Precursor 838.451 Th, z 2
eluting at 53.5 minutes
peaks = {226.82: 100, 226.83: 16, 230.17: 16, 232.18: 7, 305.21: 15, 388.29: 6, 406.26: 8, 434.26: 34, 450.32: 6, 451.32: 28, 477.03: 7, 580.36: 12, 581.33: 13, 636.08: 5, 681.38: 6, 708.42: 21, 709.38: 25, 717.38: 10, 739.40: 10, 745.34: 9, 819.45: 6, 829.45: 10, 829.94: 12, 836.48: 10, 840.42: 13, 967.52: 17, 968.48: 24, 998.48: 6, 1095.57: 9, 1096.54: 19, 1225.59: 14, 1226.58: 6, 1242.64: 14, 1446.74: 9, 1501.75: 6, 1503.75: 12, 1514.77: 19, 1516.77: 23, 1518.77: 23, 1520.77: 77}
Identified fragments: 451.32 y1 +K[TMTpro] | 580.36 y2 +E | 708.42 y3 +Q | 836.48 y4 +Q | 967.52 y5 +M | 1095.57 y6 +Q | 1242.64 y7 +F | 434.26 b1 +[TMTpro]-E | 581.33 b2 +F | 709.38 b3 +Q | 840.42 b4 +M | 968.48 b5 +Q | 1096.54 b6 +Q | 1225.59 b7 +E | 819.45 y4-17 | 406.26 a1 | 681.38 a3 | 829.45 parent-18^2 | 829.94 parent-17^2 | 305.21 intact tag
Top candidate: [TMTpro]-EFQMQQEK[TMTpro]
Match probability: 0.99
Mods: a TMTpro tag on the N-terminus and a TMTpro tag on K8 | Cleavages seen: 7 of 7 | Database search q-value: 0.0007 | Measured neutral mass: 1674.887 Da | Residues whose order the peaks leave open: none

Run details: Proteins were subjected to digestion with trypsin. The mass spectrometer used for acquisition was Orbitrap Fusion Lumos.